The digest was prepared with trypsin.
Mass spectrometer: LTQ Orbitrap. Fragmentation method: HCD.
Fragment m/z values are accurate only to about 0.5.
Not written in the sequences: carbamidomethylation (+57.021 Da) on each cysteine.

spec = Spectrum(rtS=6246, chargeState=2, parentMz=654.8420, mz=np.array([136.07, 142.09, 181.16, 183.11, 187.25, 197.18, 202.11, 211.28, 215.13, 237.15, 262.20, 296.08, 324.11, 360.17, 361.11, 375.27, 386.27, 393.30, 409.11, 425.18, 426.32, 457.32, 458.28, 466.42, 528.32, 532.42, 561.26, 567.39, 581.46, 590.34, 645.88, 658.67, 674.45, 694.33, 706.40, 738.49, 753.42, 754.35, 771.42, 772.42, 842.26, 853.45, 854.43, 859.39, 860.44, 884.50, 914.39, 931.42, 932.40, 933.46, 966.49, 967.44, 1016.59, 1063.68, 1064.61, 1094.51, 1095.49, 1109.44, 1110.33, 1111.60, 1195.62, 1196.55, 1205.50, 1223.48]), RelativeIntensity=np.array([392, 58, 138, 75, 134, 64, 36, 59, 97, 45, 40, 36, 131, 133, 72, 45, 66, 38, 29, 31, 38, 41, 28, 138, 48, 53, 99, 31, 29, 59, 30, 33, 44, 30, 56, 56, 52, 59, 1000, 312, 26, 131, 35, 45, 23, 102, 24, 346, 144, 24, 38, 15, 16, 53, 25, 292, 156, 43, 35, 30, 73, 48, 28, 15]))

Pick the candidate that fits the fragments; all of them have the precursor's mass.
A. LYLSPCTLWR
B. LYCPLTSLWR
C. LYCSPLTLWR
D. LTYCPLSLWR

(D)
The b and y ion matches total 2 for A, 3 for B, 3 for C and 10 for D.

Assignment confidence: 99%
Peaks accounted for: 771.42 [y6], 136.07 [Imm-Y], 931.42 [y7], 772.42 [y6 isotope], 1094.51 [y8], 1095.49 [y8 isotope], 932.40 [y7 isotope], 466.42 [y7++], 187.25 [a2], 360.17 [b3-H2O], 561.26 [y4], 215.13 [b2], 1195.62 [y9], 386.27 [y6++], 197.18 [b2-H2O], 754.35 [y6-NH3], 753.42 [y6-H2O], 1196.55 [y9 isotope], 674.45 [y5], 645.88 [parent-H2O++], 914.39 [y7-NH3]